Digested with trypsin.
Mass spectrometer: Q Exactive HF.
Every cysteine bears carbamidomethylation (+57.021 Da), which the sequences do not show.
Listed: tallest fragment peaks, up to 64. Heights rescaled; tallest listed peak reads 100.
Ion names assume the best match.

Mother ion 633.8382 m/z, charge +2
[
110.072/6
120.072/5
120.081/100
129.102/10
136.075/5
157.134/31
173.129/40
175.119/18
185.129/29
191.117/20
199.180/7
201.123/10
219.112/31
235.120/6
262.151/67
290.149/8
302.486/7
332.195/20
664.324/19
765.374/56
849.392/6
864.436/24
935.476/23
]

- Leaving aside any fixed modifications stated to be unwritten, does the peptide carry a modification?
  No, there is none to report.

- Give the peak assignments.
  y1 +R: 175.119
y2 +S: 262.151
y6: 664.324
y7 +T: 765.374
y8 +V: 864.436
y9 +A: 935.476
b2 +LA: 185.129
b3 +F: 332.195
a2: 157.134
int. VT-CO: 173.129
int. AF-CO: 191.117
int. VT: 201.123
int. AF: 219.112
int. AFA: 290.149
immonium F: 120.081

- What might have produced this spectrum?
  LAFAVTSVTDSR
Confidence: 99%
Other possibilities: none